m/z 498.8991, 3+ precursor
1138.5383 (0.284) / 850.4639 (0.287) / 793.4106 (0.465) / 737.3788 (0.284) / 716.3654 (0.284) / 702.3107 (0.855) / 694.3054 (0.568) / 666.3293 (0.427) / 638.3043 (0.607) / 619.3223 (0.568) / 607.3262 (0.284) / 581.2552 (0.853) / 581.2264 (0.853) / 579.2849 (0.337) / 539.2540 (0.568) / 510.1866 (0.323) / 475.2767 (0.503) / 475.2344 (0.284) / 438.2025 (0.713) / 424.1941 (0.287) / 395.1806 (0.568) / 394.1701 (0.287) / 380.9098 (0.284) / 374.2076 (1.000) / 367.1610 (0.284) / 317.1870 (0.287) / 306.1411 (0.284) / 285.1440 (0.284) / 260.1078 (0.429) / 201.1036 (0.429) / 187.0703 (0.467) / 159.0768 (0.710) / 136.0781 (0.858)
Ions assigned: {"136.0781": "imm(Y)", "159.0768": "a2", "187.0703": "b2", "438.2025": "y4", "539.2540": "y5", "581.2264": "b6", "694.3054": "b7", "702.3107": "y6", "737.3788": "y7-CH4SO", "850.4639": "y8-CH4SO"}
First choice: DAAGHELVYTGM[+15.9949]SK 90%
Mods: oxidation on M12 | Formula: C63H99N17O23S | Theoretical neutral mass: 1493.6820 Da | Share of listed intensity explained: 39% | Bonds covered: 6 of 13 | From protein: Leucine--tRNA ligase (leuS, Q8XBN8) | Position in protein: 606-619 | Observed mass: 1493.675 Da

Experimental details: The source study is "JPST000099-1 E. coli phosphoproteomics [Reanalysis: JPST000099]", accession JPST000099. The analysed material came from Escherichia coli. Recorded for this sample: extract: phosphopeptide enrichment. Cleavage enzyme: trypsin. Mass spectrometer: TripleTOF 5600.